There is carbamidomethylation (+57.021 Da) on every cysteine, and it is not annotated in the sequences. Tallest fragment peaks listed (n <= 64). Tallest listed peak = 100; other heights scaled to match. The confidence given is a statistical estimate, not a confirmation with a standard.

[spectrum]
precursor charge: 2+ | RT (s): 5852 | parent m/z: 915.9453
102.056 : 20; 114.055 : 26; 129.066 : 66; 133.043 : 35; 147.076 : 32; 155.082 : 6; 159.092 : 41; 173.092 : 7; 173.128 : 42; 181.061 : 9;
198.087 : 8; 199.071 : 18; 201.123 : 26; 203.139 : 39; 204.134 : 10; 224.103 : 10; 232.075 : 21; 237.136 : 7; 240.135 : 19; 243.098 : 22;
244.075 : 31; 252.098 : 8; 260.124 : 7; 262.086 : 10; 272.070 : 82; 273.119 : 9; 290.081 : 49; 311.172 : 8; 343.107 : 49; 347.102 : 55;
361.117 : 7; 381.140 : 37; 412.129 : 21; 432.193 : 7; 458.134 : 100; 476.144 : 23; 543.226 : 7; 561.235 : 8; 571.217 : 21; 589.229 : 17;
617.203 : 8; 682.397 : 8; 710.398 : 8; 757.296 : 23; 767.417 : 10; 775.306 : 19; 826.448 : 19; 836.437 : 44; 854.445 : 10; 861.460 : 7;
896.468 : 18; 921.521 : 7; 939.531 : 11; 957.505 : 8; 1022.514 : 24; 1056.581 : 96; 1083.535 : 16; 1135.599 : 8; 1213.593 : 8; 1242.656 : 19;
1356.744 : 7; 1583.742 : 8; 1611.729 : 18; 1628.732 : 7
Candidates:
- ECADLWPRIASNAGSIA	90%
Mods: only the fixed ones
Formula: C78H123N23O26S
Theoretical neutral mass: 1829.8730 Da
Mass error: +1.6 ppm
Matched intensity: 63%
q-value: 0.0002
Source protein: Large ribosomal subunit protein uL14 (Rpl23, P62830)
Residues: 124-140
Residues whose order the peaks leave open: E1-C2, P7-S15, I16-A17
Peak labels:
b4-H2O: 458.13
y11: 1056.58
b2-H2O: 272.07
internal-AG: 129.07
internal-CAD: 347.10
b3-H2O: 343.11
b2: 290.08
internal-SI-CO: 173.13
Imm-W: 159.09
y2: 203.14
Imm-C(cam): 133.04
internal-SI: 201.12
b6-H2O: 757.30
b4: 476.14
b5-H2O: 571.22
internal-CA: 232.08
a1: 102.06
b6: 775.31
y12: 1242.66
b15-NH3: 1611.73
b5: 589.23
a2: 262.09
internal-ASN: 273.12
a5: 561.24
b3: 361.12
b15: 1628.73

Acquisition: Sample source (organism): Mus musculus. Recorded for this sample: fraction: SAX fraction pH 11. Proteolytic enzyme: trypsin. Fragmentation technique: HCD.